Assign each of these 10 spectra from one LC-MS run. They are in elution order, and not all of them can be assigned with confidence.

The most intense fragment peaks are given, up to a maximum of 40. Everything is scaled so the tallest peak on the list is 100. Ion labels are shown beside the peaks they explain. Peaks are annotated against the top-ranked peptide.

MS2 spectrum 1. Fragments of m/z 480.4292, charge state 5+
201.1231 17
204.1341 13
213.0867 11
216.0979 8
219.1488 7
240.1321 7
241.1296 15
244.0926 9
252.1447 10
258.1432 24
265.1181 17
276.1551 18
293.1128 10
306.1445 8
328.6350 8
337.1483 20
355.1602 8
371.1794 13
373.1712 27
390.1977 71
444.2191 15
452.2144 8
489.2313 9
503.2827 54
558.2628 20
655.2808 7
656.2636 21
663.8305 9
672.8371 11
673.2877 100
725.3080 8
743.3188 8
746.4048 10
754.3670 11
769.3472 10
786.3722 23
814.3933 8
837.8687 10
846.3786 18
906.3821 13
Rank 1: unassigned

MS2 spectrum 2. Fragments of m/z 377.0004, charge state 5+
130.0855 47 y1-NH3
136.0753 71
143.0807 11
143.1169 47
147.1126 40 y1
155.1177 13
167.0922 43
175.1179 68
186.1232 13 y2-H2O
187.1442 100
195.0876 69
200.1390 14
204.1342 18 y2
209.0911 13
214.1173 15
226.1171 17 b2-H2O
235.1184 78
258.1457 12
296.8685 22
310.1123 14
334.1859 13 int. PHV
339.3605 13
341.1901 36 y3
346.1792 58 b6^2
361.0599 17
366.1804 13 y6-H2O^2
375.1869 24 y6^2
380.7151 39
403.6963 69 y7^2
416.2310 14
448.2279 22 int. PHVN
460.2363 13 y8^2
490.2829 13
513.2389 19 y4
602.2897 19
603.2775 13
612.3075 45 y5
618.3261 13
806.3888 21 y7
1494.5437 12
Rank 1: DKPHVNIGTIGHVD(cam)HGK - medium

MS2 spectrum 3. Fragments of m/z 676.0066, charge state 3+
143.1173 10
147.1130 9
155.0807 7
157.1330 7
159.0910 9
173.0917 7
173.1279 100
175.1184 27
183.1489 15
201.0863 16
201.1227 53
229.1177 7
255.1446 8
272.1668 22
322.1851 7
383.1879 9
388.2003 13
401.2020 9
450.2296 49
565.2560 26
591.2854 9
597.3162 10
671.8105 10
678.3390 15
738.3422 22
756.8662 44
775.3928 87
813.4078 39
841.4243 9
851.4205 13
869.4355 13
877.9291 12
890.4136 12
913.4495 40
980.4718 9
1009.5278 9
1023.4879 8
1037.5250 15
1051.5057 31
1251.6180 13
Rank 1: no peptide assigned

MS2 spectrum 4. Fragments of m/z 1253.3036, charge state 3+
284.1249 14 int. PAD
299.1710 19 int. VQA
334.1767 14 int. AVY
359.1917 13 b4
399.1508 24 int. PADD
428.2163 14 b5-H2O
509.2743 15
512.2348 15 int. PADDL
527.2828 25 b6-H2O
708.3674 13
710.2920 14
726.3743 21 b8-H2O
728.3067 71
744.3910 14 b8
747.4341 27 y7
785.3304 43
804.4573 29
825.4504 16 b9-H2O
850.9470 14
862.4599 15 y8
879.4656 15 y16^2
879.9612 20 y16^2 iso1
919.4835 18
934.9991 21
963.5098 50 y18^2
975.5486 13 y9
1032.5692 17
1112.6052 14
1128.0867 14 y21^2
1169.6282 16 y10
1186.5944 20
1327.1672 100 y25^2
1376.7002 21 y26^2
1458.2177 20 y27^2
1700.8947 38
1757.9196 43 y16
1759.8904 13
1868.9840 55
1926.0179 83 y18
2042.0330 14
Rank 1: GSITSVQAVYVPADDLTDPAPATTFAH(cam)LDATTVLSR - very low; GSITSVQAVYVPADDLTDPAPATTFAHLD(cam)ATTVLSR - very low

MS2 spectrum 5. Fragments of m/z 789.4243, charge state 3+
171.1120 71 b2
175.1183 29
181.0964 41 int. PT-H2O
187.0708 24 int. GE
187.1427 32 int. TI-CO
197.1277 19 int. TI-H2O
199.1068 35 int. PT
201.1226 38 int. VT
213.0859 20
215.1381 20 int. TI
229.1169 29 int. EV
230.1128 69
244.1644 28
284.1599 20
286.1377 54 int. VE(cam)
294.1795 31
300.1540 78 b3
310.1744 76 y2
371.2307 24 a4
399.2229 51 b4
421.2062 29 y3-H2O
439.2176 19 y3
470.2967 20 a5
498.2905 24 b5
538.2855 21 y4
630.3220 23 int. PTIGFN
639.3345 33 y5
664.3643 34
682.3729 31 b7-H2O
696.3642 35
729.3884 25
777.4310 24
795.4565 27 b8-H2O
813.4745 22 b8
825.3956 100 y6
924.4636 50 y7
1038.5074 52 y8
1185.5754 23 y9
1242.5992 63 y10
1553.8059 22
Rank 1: LGEVVTTIPTIGFNVE(cam)TVEYK - medium

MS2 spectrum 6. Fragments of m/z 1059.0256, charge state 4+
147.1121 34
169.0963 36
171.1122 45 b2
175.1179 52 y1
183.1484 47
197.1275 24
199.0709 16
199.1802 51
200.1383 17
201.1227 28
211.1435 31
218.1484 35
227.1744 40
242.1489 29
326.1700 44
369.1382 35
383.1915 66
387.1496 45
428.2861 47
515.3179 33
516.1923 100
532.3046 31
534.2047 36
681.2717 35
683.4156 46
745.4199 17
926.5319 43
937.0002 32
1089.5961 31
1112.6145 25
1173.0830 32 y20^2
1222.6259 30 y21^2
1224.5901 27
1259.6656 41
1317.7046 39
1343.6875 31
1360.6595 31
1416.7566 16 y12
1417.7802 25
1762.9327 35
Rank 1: GIYPAVDPLDSTSTMLQVGIVTEEHYATAENVKE(cam)TLQR - very low; GIYPAVDPLDSTSTMLQVGIVTEEHYATAE(cam)NVKETLQR - very low; LVETHASSC(cam)PEVSSNLLNVHNSNDRAQSGIIRSFHASAK - very low; GIYPAVDPLDSTSTMLQVGIVTEEH(cam)YATAENVKETLQR - very low

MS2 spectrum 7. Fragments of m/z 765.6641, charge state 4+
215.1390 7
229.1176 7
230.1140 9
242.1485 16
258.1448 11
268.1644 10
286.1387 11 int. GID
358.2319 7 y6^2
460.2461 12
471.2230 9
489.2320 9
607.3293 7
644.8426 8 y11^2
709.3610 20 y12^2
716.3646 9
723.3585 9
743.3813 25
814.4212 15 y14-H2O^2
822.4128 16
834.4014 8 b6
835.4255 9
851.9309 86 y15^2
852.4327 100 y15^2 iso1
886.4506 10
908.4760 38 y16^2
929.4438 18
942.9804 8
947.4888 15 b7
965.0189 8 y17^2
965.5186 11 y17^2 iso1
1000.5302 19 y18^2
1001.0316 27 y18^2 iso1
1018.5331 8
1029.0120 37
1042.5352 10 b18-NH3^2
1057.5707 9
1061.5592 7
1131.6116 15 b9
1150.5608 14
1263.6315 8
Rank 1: YKE(cam)LQDIIAILGIDELSEEDRLTVAR - very low; YKELQD(cam)IIAILGIDELSEEDRLTVAR - very low; (cam)-YKELQDIIAILGIDELSEEDRLTVAR - very low

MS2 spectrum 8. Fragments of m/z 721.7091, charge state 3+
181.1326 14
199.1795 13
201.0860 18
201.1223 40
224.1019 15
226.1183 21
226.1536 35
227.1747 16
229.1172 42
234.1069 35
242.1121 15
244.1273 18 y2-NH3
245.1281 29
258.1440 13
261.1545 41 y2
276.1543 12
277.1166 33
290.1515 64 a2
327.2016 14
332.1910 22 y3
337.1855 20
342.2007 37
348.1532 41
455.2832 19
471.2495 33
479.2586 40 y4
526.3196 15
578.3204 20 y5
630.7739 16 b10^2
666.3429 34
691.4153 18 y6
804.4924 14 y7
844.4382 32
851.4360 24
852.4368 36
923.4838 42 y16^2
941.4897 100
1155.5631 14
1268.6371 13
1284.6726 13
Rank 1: (cam)-M(ox)LNEDELRDAVLLVFANK - very low

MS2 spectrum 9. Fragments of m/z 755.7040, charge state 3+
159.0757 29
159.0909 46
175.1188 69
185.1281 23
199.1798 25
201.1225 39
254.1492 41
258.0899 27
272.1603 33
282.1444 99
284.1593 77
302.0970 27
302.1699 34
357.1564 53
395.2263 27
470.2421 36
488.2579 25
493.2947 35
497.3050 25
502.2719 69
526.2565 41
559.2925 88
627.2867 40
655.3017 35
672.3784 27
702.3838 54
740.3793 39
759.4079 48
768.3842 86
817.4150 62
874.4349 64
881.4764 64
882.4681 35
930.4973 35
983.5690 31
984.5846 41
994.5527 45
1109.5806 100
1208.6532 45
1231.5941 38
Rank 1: none found

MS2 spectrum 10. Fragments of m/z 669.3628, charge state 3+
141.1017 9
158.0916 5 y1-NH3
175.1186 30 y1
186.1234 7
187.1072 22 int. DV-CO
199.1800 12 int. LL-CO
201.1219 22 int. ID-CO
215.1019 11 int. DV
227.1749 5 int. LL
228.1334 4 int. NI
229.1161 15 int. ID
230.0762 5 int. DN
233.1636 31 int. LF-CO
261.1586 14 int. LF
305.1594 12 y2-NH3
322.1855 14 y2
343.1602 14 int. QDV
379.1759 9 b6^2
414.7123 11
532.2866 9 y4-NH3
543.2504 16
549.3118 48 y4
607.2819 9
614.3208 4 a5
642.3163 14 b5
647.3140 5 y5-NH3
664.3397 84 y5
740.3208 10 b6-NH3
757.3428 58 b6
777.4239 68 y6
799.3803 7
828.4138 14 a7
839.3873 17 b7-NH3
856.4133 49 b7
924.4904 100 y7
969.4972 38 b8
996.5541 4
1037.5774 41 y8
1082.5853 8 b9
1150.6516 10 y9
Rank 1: (cam)-DVNKQDVLLFIDNIFR - very low; DVNK(cam)QDVLLFIDNIFR - very low; DVNKQD(cam)VLLFIDNIFR - very low; D(cam)VNKQDVLLFIDNIFR - very low

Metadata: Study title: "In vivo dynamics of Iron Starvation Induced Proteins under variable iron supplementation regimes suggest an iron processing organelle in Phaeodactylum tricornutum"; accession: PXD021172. Sample origin: Phaeodactylum tricornutum. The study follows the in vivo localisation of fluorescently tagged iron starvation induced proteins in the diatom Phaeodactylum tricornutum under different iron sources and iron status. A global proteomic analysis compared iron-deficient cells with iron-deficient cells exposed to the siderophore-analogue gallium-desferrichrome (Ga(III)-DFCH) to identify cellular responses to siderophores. Sample conditions: material: cells. Protease for the digest: trypsin. The experiment used Q Exactive Plus as its mass spectrometer.